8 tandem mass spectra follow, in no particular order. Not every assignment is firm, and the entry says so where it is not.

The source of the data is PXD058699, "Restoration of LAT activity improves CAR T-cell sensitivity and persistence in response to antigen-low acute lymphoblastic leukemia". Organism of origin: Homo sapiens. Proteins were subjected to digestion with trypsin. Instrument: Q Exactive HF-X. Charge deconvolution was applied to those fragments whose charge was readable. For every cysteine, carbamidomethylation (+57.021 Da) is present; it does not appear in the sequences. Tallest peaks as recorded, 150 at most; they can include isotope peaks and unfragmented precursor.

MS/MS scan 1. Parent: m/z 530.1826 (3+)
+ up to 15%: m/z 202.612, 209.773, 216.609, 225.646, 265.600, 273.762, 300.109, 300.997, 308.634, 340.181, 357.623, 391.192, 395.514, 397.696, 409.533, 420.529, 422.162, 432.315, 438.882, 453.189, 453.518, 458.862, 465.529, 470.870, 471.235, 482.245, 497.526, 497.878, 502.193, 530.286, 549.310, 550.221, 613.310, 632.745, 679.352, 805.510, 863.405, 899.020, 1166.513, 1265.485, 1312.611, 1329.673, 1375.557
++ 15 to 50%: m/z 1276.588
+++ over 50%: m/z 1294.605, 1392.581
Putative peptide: S(ph)RS(ph)HS(ph)DNDRFK
Match probability: 70%
Peak labels:
679.352 → y5
340.181 → y5++
497.526 → precursor-H3PO4+++
225.646 → y3++
863.405 → y7-H3PO4
265.600 → b4-H3PO4++
397.696 → y6++

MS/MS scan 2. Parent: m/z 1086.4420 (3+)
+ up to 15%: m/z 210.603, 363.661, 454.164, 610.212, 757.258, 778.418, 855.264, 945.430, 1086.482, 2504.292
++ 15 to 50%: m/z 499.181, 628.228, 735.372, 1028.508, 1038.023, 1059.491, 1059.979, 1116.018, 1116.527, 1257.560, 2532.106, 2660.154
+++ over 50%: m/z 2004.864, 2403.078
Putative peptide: GADDS(ph)AEEGDLLDDDDNEDRGDDQLELIK
Match probability: 90%
Peak labels:
2403.078 → y21
2004.864 → y17
2532.106 → y22
1257.560 → y22-H2O++
1116.018 → y19++
1059.491 → y18++
499.181 → b6-H3PO4
628.228 → b7-H3PO4
1116.527 → y19++ M+1
757.258 → b8-H3PO4
945.430 → y16++

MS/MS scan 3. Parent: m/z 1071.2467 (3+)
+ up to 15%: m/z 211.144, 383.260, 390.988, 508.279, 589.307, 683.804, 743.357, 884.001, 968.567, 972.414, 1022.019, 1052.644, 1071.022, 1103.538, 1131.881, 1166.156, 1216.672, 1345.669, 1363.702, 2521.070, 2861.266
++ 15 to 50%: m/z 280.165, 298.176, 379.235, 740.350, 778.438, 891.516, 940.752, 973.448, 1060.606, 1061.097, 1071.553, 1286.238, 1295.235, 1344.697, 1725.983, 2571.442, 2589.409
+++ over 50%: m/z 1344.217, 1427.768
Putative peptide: PSLLNPTGSILVSS(ph)PLKPNPLDLPQLQHR
Match probability: 25%
Other possibilities: PSLLNPTGS(ph)ILVSSPLKPNPLDLPQLQHR (15%); PSLLNPTGSILVS(ph)SPLKPNPLDLPQLQHR (10%); PSLLNPT(ph)GSILVSSPLKPNPLDLPQLQHR (5%)
Positional isomers that this scan does not fully resolve.
Peak labels, assuming the first:
1427.768 → y12
1344.217 → y24++
2589.409 → y24-H3PO4
891.516 → y7
298.176 → b3
778.438 → y6
1295.235 → y24-H3PO4++
280.165 → b3-H2O
508.279 → b5-NH3
1216.672 → y10
211.144 → PL internal

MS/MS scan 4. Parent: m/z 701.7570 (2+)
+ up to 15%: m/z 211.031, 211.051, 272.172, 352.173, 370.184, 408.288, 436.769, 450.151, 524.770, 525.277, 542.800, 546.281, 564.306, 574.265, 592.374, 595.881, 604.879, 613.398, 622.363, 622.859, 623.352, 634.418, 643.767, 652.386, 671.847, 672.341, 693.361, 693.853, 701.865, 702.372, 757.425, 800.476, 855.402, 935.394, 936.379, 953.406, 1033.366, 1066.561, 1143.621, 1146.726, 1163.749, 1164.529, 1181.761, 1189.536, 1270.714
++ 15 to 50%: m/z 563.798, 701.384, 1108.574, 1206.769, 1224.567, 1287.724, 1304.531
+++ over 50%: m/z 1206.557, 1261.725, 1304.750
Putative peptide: S(ph)RGS(ph)PRYS(ph)PR
Match probability: 40%
Other possibilities: S(ph)RGSPRY(ph)S(ph)PR (5%); SRGS(ph)PRY(ph)S(ph)PR (5%)
Positional isomers that this scan does not fully resolve.
Peak labels, assuming the first:
272.172 → y2
855.402 → y6
1033.366 → b8-H3PO4
757.425 → y6-H3PO4
450.151 → b4-H3PO4

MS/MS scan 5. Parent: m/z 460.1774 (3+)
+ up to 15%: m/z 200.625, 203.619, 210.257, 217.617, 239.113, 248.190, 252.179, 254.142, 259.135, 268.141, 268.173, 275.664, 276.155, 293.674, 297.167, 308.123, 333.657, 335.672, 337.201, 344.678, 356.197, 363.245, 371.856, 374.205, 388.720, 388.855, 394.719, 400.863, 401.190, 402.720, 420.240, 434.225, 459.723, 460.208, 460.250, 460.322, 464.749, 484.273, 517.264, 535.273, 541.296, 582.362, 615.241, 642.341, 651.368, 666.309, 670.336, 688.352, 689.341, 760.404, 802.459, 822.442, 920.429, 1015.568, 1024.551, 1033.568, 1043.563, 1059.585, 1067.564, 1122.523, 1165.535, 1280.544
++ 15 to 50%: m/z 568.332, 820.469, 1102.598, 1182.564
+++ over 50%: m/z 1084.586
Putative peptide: S(ph)ARHT(ph)PARS(ph)R
Match probability: 85%
Peak labels:
568.332 → y5-H3PO4
615.241 → b5-H3PO4
297.167 → b3-H3PO4
333.657 → y5++
434.225 → b4-H3PO4
217.617 → b4-H3PO4++
308.123 → b5-H3PO4++
666.309 → y5
200.625 → y3-H3PO4++

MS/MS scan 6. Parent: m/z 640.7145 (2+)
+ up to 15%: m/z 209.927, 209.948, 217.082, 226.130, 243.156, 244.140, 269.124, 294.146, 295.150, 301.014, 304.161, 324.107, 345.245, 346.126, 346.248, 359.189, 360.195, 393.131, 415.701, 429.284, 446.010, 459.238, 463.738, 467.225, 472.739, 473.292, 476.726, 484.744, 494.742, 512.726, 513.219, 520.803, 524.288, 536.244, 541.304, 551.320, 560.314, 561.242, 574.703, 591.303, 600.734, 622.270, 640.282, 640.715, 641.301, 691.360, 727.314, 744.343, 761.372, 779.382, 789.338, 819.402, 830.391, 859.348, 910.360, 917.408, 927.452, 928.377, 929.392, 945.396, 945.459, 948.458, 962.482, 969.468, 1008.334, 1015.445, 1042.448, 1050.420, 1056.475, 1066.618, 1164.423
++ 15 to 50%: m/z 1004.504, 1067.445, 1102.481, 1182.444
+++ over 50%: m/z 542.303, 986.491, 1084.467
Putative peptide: S(ph)RS(ph)RS(ph)YER
Match probability: 90%
Peak labels:
1015.445 → y7-H3PO4
536.244 → y4-H3PO4
324.107 → b2
467.225 → y3
1008.334 → b7-H3PO4
226.130 → b2-H3PO4
859.348 → y6-H3PO4
640.715 → precursor++
304.161 → y2
393.131 → b3-H3PO4

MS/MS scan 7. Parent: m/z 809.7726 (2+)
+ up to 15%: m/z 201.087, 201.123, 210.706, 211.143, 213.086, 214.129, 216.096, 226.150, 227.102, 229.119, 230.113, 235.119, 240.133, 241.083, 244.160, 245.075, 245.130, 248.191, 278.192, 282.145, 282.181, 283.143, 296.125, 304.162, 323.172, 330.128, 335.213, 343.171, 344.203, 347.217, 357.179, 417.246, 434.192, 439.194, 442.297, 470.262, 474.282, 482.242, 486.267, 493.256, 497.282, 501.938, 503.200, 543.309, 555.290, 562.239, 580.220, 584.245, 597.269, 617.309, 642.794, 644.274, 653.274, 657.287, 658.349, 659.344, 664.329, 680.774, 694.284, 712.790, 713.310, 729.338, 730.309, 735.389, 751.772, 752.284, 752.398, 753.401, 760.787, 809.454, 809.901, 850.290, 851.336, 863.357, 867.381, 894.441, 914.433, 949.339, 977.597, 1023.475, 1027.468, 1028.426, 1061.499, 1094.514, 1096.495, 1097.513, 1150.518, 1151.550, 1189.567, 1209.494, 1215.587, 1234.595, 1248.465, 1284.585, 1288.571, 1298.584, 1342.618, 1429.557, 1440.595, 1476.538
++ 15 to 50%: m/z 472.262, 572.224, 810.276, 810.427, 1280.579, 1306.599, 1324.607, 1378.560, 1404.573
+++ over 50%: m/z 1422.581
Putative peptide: GRECS(ph)PTS(ph)S(ph)LER
Match probability: 55%
Other possibilities: GRECS(ph)PT(ph)SS(ph)LER (30%)
Positional isomers that this scan does not fully resolve.
Peak labels, assuming the first:
572.224 → b5-H3PO4
760.787 → precursor-H3PO4++
486.267 → y4-H3PO4
304.162 → y2
850.290 → b7-H2O
653.274 → y5-H3PO4
503.200 → b4
417.246 → y3
343.171 → b3
214.129 → b2
584.245 → y4
949.339 → y7

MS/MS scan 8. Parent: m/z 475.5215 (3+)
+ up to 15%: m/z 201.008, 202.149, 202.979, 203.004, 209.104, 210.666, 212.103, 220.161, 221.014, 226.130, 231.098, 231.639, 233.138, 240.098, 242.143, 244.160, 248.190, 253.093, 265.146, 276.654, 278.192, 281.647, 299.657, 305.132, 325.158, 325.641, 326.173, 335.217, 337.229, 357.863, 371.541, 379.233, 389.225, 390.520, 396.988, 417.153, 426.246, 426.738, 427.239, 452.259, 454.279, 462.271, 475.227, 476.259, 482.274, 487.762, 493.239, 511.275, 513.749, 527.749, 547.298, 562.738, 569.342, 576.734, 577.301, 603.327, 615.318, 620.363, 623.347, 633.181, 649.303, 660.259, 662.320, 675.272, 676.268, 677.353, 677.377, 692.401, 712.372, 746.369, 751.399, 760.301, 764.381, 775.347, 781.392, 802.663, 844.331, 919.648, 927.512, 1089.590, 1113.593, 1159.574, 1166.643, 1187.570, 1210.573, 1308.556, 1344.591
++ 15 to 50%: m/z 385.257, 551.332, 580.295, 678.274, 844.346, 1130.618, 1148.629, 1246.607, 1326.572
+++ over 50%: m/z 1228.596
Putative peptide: S(ph)RERS(ph)PS(ph)PLR
Match probability: 95%
Peak labels:
580.295 → y9-H3PO4++
551.332 → y5-H3PO4
385.257 → y3
678.274 → b5-H3PO4
511.275 → b4-H3PO4
649.303 → y5
454.279 → y4-H3PO4
1159.574 → y9-H3PO4
325.158 → y5++
226.130 → b2-H3PO4
305.132 → b4++
576.734 → b9-H3PO4++